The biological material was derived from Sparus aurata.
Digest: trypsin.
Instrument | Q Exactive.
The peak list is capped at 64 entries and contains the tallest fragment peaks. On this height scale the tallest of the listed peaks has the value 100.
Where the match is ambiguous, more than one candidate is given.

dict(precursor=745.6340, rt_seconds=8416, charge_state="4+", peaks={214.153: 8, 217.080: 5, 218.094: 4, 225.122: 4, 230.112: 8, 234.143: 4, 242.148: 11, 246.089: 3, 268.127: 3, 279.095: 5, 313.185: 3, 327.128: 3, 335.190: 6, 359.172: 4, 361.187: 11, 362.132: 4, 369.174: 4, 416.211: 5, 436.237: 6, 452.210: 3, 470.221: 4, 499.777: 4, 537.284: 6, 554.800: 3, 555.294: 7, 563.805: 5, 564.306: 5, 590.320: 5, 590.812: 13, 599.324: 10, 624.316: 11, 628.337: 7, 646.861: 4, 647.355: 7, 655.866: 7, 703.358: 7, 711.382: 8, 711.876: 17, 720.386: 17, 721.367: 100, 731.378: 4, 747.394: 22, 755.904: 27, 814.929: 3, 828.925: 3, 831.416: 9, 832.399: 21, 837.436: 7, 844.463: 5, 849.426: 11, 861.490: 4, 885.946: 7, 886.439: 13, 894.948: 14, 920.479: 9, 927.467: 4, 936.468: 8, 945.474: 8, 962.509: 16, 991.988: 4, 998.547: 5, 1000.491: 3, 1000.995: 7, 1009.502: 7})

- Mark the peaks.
  234.143 → y2
335.190 → y3
436.237 → y4
537.284 → y5
624.316 → y6
721.367 → y7
361.187 → y7^2+
849.426 → y8
962.509 → y9
242.148 → b2
313.185 → b3
861.490 → b8
998.547 → b9
499.777 → b9^2+
563.805 → b10^2+
599.324 → b11^2+
655.866 → b12^2+
720.386 → b13^2+
755.904 → b14^2+
837.436 → b15^2+
894.948 → b16^2+
945.474 → b17^2+
1009.502 → b18^2+
703.358 → y7-H2O
831.416 → y8-H2O
832.399 → y8-NH3
416.211 → y8-H2O^2+
225.122 → b2-NH3
731.378 → b7-NH3
844.463 → b8-NH3
554.800 → b10-H2O^2+
555.294 → b10-NH3^2+
590.320 → b11-H2O^2+
590.812 → b11-NH3^2+
646.861 → b12-H2O^2+
647.355 → b12-NH3^2+
711.382 → b13-H2O^2+
711.876 → b13-NH3^2+
747.394 → b14-NH3^2+
828.925 → b15-NH3^2+
885.946 → b16-H2O^2+
886.439 → b16-NH3^2+
936.468 → b17-H2O^2+
1000.491 → b18-H2O^2+
1000.995 → b18-NH3^2+
214.153 → a2
217.080 → DT internal
230.112 → TQ internal
279.095 → YD internal
564.306 → b10^2+ isotope

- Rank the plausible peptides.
  QIAAHNILHQAIEAYDTQLQPSTTTSK - 99%

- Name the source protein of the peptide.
  Envoplakin-like (LOC115575925, A0A671U1Y1), residues 156 to 182.

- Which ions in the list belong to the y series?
  y2, y3, y4, y5, y6, y7, y8 and y9.

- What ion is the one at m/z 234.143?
  The ion observed at m/z 234.143 is y2. It represents the last 2 residues (SK), charge 1+.